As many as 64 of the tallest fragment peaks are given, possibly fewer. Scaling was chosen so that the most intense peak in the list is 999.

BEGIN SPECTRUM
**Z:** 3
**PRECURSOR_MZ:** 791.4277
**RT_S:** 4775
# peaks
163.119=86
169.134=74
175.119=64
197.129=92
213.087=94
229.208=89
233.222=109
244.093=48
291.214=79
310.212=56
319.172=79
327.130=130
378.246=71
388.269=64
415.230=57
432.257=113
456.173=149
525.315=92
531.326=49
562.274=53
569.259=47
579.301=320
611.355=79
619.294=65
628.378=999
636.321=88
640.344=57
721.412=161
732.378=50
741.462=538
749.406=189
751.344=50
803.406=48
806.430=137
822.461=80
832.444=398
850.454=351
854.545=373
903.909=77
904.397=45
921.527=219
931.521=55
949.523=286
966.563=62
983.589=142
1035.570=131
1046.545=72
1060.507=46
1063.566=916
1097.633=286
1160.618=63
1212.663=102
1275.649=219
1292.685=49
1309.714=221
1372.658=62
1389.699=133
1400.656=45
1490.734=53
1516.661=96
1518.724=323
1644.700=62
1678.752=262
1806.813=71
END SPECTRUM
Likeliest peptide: (itraq4)-RYDGLTVNPDNEILPVLGSR
Assignment confidence: 0.99
Runners-up: none
PTMs: an iTRAQ 4-plex tag on the N-terminus; Calculated monoisotopic mass: 2371.2618 Da; Matched intensity: 84%; Bonds covered: 16 of 19; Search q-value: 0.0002; Observed mass: 2371.261 Da
Peak assignments:
  169.134 int(PV-28)
  175.119 y1
  197.129 int(PV)
  213.087 int(PD)
  244.093 int(NE)
  310.212 int(LPV)
  319.172 y3
  327.130 int(NPD)
  415.230 y4-17
  432.257 y4
  456.173 int(PDNE)
  531.326 y5
  562.274 b3-17
  569.259 int(PDNEI)
  579.301 b3
  611.355 y6-17
  619.294 b4-17
  628.378 y6
  636.321 b4
  721.412 a5
  732.378 b5-17
  741.462 y7
  749.406 b5
  822.461 a6
  832.444 b6-18
  850.454 b6
  854.545 y8
  921.527 a7
  931.521 b7-18
  949.523 b7
  966.563 y9-17
  983.589 y9
  1035.570 a8
  1046.545 b8-17
  1063.566 b8
  1097.633 y10
  1160.618 b9
  1212.663 y11
  1275.649 b10
  1292.685 y12-17
  1309.714 y12
  1372.658 b11-17
  1389.699 b11
  1490.734 a12
  1518.724 b12

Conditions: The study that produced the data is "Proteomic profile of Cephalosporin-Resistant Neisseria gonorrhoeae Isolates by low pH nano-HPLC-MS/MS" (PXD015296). The analysed material came from Neisseria gonorrhoeae. The study compares the whole-cell proteomes of three extended-spectrum cephalosporin-resistant Neisseria gonorrhoeae clinical isolates with the susceptible reference strain ATCC 49226 to explore resistance mechanisms. All four strains were labelled with iTRAQ 4plex, mixed, and fractionated by high-pH reversed-phase chromatography before low-pH nano-LC-MS/MS. Sample details: material: cells; medium: GC agar; time: 20 h growth; extract: whole-cell lysate, tryptic peptides; itraq channels: reference strain ATCC 49226 (114) and three cephalosporin-resistant clinical isolates (115, 116, 117). Protease for the digest: trypsin. The mass spectrometer used for acquisition was Q Exactive.